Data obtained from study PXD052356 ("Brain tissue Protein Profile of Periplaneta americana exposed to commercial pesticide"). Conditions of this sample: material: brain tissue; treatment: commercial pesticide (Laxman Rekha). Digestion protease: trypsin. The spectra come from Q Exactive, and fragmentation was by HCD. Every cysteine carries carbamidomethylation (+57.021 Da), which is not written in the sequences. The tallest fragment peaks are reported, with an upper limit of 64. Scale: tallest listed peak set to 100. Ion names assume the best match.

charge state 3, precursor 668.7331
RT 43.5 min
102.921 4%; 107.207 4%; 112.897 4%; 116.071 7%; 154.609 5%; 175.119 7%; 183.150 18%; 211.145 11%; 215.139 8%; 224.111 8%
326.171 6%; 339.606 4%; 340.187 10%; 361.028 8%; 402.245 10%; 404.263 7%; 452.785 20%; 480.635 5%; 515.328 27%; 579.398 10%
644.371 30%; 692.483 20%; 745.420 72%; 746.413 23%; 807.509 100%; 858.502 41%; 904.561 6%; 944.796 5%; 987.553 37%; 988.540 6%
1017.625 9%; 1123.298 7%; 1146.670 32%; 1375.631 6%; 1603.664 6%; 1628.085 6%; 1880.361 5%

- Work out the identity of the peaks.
  175.119: y1 +R
402.245: y3 +NI
515.328: y4 +I
644.371: y5 +E
745.420: y6 +T
858.502: y7 +I
987.553: y8 +E
579.398: b5
692.483: b6 +L
807.509: b7 +D
404.263: b7++
904.561: b8 +P
452.785: b8++
183.150: internal IP-CO
211.145: internal IP
215.139: internal IT
326.171: internal LDP
340.187: internal PLE

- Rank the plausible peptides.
  LRIPVLDPLEITEINIR
Conf.: 99%

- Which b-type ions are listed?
  b5, b6, b7 and b8.

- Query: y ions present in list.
  y1, y3, y4, y5, y6, y7 and y8.

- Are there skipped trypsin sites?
  1; cleavage was missed after R2.

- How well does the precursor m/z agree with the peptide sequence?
  Using the theoretical m/z of 668.7332, one obtains an error of -0.2 ppm.